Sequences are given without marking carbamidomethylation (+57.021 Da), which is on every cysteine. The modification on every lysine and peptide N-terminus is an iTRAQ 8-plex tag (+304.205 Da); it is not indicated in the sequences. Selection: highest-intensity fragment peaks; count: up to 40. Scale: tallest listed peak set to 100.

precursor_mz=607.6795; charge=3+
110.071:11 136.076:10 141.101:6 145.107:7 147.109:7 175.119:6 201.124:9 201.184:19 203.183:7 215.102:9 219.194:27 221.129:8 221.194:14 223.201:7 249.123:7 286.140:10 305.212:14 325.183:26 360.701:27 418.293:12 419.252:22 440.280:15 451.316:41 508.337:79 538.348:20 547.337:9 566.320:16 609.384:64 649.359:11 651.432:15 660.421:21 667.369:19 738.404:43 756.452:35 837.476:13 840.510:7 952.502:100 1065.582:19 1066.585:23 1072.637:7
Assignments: 952.502: b6, 508.337: y2, 609.384: y3, 738.404: b4, 451.316: y1, 756.452: y4, 1066.585: b7 isotope, 419.252: b1, 667.369: b3, 1065.582: b7, 566.320: b2, 305.212: cleaved tag, 837.476: b5, 649.359: b3-18, 286.140: internal AVD, 215.102: internal VD, 221.129: internal FT-28, 249.123: internal FT
Putative peptide: NFTAVDIFTGK
Probability correct: 99%
Other candidates: none in contention
Modifications: only the fixed ones
Cleavages seen: 10 of 10
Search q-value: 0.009
Source protein: Eukaryotic translation initiation factor 5A (PHATRDRAFT_17954, B7FR46)
Organism: Phaeodactylum tricornutum
Precursor neutral mass: 1820.017 Da
Cleavage: one end was not made by the enzyme

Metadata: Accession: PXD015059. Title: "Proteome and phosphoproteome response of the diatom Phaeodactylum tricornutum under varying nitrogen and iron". Biological source: Phaeodactylum tricornutum. Recorded for this sample: material: cells. Digestion protease: trypsin. Data acquired on LTQ Orbitrap Velos.